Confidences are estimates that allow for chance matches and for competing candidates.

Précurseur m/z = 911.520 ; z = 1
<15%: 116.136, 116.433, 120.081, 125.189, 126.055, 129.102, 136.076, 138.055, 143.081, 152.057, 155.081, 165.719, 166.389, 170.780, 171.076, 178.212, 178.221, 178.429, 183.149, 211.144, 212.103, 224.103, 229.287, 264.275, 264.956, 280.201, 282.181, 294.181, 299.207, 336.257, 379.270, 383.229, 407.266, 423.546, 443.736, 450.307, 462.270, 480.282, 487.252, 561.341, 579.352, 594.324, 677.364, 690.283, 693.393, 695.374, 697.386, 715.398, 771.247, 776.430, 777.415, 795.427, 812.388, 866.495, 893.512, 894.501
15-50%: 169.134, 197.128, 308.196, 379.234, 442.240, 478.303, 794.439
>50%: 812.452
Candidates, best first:
1. VPPLATNTV	99%
PTMs: none; Calculated monoisotopic mass: 910.5124 Da; Intensity explained: 71%; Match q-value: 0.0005; Protein: Histone deacetylase complex subunit SAP130 (SAP130, Q9H0E3); Protein positions: 800-808; Protein's organism: Homo sapiens; Precursor neutral mass: 910.513 Da; Order not fixed by the main ion series: none
Peaks accounted for: {"y7": 715.398, "y8 +P": 812.452, "b2 +VP": 197.128, "b3 +P": 294.181, "b4 +L": 407.266, "b5 +A": 478.303, "b6 +T": 579.352, "b7 +N": 693.393, "b8 +T": 794.439, "y5-H2O": 487.252, "y7-H2O": 697.386, "y8-NH3": 795.427, "b6-H2O": 561.341, "b8-H2O": 776.430, "b8-NH3": 777.415, "a2": 169.134, "a4": 379.270, "a5": 450.307, "prec-H2O": 893.512, "prec-NH3": 894.501, "internal-PL-CO": 183.149, "internal-PL": 211.144, "internal-PLA": 282.181, "internal-PPL": 308.196, "internal-PPLA": 379.234, "internal-PLAT": 383.229, "internal-PPLAT": 480.282, "internal-PPLATN": 594.324}

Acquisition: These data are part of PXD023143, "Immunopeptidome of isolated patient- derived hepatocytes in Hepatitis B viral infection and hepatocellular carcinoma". The sample is from Homo sapiens. Undigested sample; no protease applied. MS/MS on Orbitrap Fusion Lumos, fragmentation by HCD.